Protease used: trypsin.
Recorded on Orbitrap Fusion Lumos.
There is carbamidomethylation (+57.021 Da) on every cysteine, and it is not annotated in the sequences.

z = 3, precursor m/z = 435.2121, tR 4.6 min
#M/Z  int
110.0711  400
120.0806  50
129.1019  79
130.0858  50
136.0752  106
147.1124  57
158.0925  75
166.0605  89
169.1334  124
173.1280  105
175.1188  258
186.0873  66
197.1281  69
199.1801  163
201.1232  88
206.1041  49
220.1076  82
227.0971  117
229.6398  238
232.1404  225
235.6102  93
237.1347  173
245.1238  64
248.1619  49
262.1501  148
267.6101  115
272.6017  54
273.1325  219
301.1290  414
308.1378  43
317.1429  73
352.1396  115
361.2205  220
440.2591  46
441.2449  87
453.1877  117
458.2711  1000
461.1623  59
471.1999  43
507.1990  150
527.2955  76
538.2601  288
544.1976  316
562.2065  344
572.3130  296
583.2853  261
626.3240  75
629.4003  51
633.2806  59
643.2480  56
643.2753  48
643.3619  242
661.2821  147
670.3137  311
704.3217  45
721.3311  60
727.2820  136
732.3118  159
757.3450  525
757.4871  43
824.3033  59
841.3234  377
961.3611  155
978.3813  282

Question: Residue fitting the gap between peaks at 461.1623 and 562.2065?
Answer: The step is 101.0442; threonine (T) has residue mass 101.0477 and matches it.

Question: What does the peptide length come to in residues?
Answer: Residue count: 11.

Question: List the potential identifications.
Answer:
* HYCTVANPVSR: 99%

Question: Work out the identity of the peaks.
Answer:
ion	m/z
H immonium	110.0711
Y immonium	136.0752
y1-NH3	158.0925
int. PV-CO	169.1334
int. TV-CO	173.1280
y1	175.1188
int. AN	186.0873
int. PV	197.1281
int. TV	201.1232
y4²⁺	229.6398
y2-NH3	245.1238
y2	262.1501
b4-H2O²⁺	272.6017
a2	273.1325
b2	301.1290
y3	361.2205
y4-H2O	440.2591
y4-NH3	441.2449
y4	458.2711
b3	461.1623
b4-H2O	544.1976
b4	562.2065
y5	572.3130
y6-NH3	626.3240
a5	633.2806
b5	661.2821
a6	704.3217
b6	732.3118

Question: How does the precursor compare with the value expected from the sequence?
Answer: Compared with the calculated m/z (435.2119), the error amounts to +0.4 ppm.

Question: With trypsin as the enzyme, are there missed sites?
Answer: No.

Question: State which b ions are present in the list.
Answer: b2, b3, b4, b5 and b6.